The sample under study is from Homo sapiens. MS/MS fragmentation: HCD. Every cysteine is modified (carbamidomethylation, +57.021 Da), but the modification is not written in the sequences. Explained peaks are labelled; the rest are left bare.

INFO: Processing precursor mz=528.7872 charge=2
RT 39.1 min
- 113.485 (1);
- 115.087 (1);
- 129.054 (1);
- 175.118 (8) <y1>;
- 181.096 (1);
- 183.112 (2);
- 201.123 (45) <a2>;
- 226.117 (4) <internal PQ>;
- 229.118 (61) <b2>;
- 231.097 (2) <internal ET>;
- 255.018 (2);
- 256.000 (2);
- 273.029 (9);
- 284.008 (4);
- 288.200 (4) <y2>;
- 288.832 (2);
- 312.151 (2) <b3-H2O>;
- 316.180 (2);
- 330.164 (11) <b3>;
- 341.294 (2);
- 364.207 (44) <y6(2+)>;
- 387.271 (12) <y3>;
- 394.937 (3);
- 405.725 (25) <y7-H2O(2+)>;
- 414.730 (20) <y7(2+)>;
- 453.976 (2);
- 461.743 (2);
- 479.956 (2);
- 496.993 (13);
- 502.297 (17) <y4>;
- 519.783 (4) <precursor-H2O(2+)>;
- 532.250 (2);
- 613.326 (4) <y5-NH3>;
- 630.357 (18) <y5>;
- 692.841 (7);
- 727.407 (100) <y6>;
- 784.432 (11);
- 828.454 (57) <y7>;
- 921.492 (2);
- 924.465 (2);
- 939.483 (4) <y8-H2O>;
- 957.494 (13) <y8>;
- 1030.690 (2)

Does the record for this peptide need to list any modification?
No, none.

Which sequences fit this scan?
VETPQDVLR
Assignment confidence: very strong